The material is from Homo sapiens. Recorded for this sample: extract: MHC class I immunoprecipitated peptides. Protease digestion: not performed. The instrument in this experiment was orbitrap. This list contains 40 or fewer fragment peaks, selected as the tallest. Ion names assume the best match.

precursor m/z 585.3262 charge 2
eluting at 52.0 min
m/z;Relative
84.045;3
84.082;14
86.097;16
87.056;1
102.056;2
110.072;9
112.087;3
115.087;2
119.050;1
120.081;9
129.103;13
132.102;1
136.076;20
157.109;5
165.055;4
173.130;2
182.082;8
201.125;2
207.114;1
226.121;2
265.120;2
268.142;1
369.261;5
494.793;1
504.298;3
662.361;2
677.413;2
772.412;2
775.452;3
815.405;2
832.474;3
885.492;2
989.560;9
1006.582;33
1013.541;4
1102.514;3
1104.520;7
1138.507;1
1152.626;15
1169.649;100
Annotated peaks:
y1+ +Y 182.082
y6+ 772.412
y7+ +I 885.492
y8+ +Q 1013.541
b5+ 662.361
b6+ +L 775.452
b7+ +G 832.474
b8++ +R 494.793
b2-NH3+ 268.142
parent+ 1169.649
Q-NH3 immonium 84.045
L/I immonium 86.097
R-NH3 immonium 112.087
Y immonium 136.076
Top candidate: RQIYTLGRY [very strong, 99%]
Modified residues: none
Matched intensity: 53%
Cleavages seen: 7 of 8
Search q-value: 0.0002
Protein: Muskelin (MKLN1, Q9UL63)
Observed mass: 1168.638 Da
Order not fixed by the main ion series: Y4-T5